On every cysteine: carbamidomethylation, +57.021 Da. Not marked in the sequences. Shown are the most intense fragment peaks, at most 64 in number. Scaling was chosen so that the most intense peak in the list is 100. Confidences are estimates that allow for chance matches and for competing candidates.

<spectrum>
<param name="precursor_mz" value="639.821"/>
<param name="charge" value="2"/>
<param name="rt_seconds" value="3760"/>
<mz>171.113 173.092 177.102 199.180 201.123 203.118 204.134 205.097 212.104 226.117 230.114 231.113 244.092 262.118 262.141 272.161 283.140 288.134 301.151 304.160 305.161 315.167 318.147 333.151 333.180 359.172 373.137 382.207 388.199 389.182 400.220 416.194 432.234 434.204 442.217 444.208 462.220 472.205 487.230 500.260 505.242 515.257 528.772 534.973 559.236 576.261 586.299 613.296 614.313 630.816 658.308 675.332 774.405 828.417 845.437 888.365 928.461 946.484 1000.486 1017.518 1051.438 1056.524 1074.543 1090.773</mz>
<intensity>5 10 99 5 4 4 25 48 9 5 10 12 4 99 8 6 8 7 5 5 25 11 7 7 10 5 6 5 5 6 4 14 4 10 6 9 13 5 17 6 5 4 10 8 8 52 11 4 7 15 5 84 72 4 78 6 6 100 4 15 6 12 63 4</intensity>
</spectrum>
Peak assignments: 204.134 is y2 | 333.180 is y3 | 462.220 is y4 | 576.261 is y5 | 675.332 is y6 | 774.405 is y7 | 845.437 is y8 | 946.484 is y9 | 1017.518 is y10 | 1074.543 is y11 | 205.097 is b2 | 262.118 is b3 | 434.204 is b5 | 505.242 is b6 | 315.167 is y3-H2O | 444.208 is y4-H2O | 559.236 is y5-NH3 | 658.308 is y6-NH3 | 828.417 is y8-NH3 | 1000.486 is y10-NH3 | 500.260 is y10-H2O++ | 1056.524 is y11-H2O | 528.772 is y11-H2O++ | 416.194 is b5-H2O | 487.230 is b6-H2O | 586.299 is b7-H2O | 928.461 is b10-H2O | 177.102 is a2 | 630.816 is precursor-H2O++ | 171.113 is int(AV) | 173.092 is int(AT) | 212.104 is int(GAT-H2O) | 230.114 is int(GAT) | 244.092 is int(NE) | 272.161 is int(TAV) | 301.151 is int(GATA) | 373.137 is int(NEE) | 472.205 is int(VNEE)
Peptide call: GFGATAVVNEEGK [confident]
Modifications: none
Formula: C55H87N15O20
Theoretical neutral mass: 1277.6252 Da
Intensity explained: 85%
Cleavages seen: 10 of 12
Organism: Aquifex aeolicus

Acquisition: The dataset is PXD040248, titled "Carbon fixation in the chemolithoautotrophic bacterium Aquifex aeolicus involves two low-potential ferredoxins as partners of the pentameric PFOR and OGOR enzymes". Biological source: Aquifex aeolicus. Sample details: strain: VF5; material: cells; medium: SME mineral medium with thiosulfate under H2/CO2; time: late exponential phase; extract: total protein extract (5% SDS), S-Trap digestion. The enzyme used for digestion was trypsin. Acquisition: HCD on Q Exactive.